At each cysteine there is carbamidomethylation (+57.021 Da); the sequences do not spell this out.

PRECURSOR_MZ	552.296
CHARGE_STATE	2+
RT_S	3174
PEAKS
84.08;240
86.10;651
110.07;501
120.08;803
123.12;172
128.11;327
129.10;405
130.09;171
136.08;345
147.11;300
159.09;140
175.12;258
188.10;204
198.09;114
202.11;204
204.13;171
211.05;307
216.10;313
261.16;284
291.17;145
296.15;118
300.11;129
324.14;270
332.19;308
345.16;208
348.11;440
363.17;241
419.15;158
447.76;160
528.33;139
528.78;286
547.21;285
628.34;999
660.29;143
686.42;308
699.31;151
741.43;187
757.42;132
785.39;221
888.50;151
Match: NTFIPLNER 0.95
Mods: none | Formula: C49H78N14O15 | Matched intensity: 37% | From protein: Phospholipase B1, membrane-associated (Plb1, Q3TTY0) | Measured neutral mass: 1102.577 Da | Order not shown by the fragments: N1-T2, P5-E8
Fragment assignments:
86.10,imm L/I
120.08,imm F
175.12,y1
188.10,a2
198.09,b2-H2O
216.10,b2
345.16,b3-H2O
363.17,b3
628.34,y5
741.43,y6
888.50,y7

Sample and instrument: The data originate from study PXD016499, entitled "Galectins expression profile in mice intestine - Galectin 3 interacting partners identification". The sample analysed here came from Mus musculus. Conditions of this sample: strain: C57BL/6; material: jejunum enterocytes. Proteins were cut into peptides with trypsin. Fragmentation: HCD.